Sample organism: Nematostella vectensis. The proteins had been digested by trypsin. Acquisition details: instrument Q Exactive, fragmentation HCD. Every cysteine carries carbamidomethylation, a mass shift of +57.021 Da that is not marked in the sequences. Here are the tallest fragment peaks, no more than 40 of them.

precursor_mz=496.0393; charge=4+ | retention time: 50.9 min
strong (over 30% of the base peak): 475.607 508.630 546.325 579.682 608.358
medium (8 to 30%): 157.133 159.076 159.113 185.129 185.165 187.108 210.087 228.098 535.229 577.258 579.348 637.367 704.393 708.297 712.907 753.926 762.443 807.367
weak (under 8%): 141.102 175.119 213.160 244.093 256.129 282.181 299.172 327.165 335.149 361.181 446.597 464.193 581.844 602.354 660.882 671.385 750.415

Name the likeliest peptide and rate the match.
ASSVIVSGTPVRRPIGQTR - 99%

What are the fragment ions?
546.325 y15+++, 508.630 y14+++, 608.358 y17+++, 475.607 y13+++, 579.682 y16+++ isotope, 579.348 y16+++, 637.367 y18+++, 228.098 b3-H2O, 185.165 int(VI-CO), 159.113 int(SV-CO), 712.907 y13++, 159.076 b2, 753.926 y14-NH3++, 187.108 int(SV), 762.443 y14++, 327.165 b4-H2O, 671.385 y6, 175.119 y1, 213.160 int(VI), 660.882 y12-NH3++, 581.844 y10-NH3++, 446.597 y12+++, 299.172 int(IGQ), 256.129 int(GTP)

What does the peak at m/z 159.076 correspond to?
The ion b2 gives the peak at m/z 159.076; it corresponds to the first 2 residues (AS), charge 1+.

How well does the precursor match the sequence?
With a calculated m/z of 496.0380, the error comes to +2.6 ppm.

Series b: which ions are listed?
b2.